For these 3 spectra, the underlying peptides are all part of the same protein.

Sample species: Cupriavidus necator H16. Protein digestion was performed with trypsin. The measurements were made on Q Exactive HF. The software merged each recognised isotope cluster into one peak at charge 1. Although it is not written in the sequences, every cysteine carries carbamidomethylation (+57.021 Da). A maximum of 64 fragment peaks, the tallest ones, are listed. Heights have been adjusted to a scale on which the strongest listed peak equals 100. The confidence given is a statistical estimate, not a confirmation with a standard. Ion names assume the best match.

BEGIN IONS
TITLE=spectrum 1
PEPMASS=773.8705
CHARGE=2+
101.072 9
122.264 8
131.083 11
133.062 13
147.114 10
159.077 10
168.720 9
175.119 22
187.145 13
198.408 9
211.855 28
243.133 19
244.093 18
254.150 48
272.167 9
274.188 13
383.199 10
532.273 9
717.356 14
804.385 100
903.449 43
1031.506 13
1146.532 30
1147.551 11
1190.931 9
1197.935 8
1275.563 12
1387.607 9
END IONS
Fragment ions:
175.119 y1 +R
274.188 y2 +V
532.273 y4 +EE
717.356 y6 +GQ
804.385 y7 +S
903.449 y8 +V
1031.506 y9 +Q
1146.532 y10 +D
1275.563 y11 +E
159.077 b2 +GT
254.150 b3-H2O
383.199 b4-H2O
131.083 a2
243.133 int. LE
244.093 int. DQ
101.072 Imm-Q
Possible peptides:
* GTLEDQVSGQEEVR [confident, 99%]

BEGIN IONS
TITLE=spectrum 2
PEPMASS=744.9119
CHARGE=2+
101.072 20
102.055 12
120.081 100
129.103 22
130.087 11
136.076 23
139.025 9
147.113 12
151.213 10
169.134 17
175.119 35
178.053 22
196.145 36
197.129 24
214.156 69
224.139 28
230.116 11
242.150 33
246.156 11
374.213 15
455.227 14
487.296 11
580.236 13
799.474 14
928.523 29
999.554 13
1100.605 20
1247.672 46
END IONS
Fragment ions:
175.119 y1 +R
246.156 y2 +A
374.213 y3 +Q
487.296 y4 +I
799.474 y7 +QAL
928.523 y8 +E
999.554 y9 +A
1100.605 y10 +T
1247.672 y11 +F
242.150 b2 +QL
224.139 b2-H2O
101.072 a1
214.156 a2
102.055 Imm-E
120.081 Imm-F
Possible peptides:
* QLFTAEQALIQAR [confident, 99%]

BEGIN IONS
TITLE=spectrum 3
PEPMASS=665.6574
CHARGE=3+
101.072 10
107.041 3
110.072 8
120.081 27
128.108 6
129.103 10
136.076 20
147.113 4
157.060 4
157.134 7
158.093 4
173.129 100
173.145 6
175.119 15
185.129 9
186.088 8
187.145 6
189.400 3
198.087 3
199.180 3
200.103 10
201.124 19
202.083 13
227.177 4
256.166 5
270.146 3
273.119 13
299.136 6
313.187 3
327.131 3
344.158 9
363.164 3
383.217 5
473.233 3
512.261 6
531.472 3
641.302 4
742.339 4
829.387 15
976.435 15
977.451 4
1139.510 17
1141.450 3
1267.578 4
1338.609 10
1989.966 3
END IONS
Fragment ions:
175.119 y1 +R
383.217 y3 +AH
512.261 y4 +E
641.302 y5 +E
742.339 y6 +T
829.387 y7 +S
976.435 y8 +F
1139.510 y9 +Y
1267.578 y10 +Q
1338.609 y11 +A
201.124 b2 +SL
473.233 b5 +SNA
158.093 y1-NH3
363.164 y6-NH3^2
270.146 b3-H2O
173.129 a2
157.134 int. AL-CO
185.129 int. AL
186.088 int. NA
200.103 int. AQ
202.083 int. SN
256.166 int. AAL
273.119 int. SNA
313.187 int. LAQ
344.158 int. SNAA
101.072 Imm-Q
110.072 Imm-H
120.081 Imm-F
136.076 Imm-Y
Possible peptides:
* SLSNAALAQYFSTEEAHR [confident, 99%]

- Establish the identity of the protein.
  Efflux transporter outer membrane subunit (H16_A3731, Q0K5D4).

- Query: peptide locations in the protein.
  SLSNAALAQYFSTEEAHR (156-173), GTLEDQVSGQEEVR (402-415), QLFTAEQALIQAR (445-457).

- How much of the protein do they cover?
  The sequence coverage is 45 of 495 residues, equal to 9%.